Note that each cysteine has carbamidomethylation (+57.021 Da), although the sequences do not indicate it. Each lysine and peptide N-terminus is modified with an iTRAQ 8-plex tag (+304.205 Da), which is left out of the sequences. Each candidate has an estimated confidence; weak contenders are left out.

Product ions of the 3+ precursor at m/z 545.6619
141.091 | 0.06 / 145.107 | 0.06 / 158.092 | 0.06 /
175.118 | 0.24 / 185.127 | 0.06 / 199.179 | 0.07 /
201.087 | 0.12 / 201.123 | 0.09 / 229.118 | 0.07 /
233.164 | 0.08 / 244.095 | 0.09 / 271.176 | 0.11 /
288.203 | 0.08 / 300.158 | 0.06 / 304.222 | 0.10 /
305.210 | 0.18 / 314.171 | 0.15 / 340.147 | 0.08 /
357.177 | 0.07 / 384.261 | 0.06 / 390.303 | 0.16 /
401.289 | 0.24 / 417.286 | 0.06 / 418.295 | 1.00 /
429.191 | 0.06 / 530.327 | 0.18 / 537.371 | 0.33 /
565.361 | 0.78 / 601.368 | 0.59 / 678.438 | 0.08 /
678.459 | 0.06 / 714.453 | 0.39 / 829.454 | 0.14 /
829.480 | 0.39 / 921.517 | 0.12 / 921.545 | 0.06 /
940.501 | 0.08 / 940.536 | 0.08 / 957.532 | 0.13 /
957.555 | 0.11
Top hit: LFLQDLAELIR
Estimated probability: 0.99
PTMs: only the fixed ones; Molecular formula: C69[13C]7H127N18[15N]O20; Calculated mass: 1633.9710 Da; Backbone bonds with an ion: 10 of 10; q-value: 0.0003; From protein: Deacetylase sirtuin-type domain-containing protein (SIRT3, A0ABI7W4V8); Protein positions: 96-106; Stretches of unproven order: none
Peak annotations: 418.295 b1+; 565.361 b2+; 601.368 y5+; 714.453 y6+; 829.480 y7+; 537.371 a2+; 401.289 y3+; 175.118 y1+; 530.327 y4+; 390.303 a1+; 314.171 int(LAE); 957.532 y8+; 201.087 int(AE); 271.176 y2-NH3+; 244.095 int(QD); 201.123 int(DL-CO); 288.203 y2+; 940.501 y8-NH3+; 357.177 int(LQD); 229.118 int(DL); 300.158 int(DLA); 158.092 y1-NH3+; 185.127 int(LA); 678.459 b3+; 921.545 b5+; 384.261 y3-NH3+

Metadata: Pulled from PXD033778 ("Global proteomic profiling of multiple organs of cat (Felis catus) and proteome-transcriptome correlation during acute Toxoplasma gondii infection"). Species: Felis catus. The sample: time: 7 days post-infection. Proteins were digested with trypsin. Mass spectrometer used: TripleTOF 5600.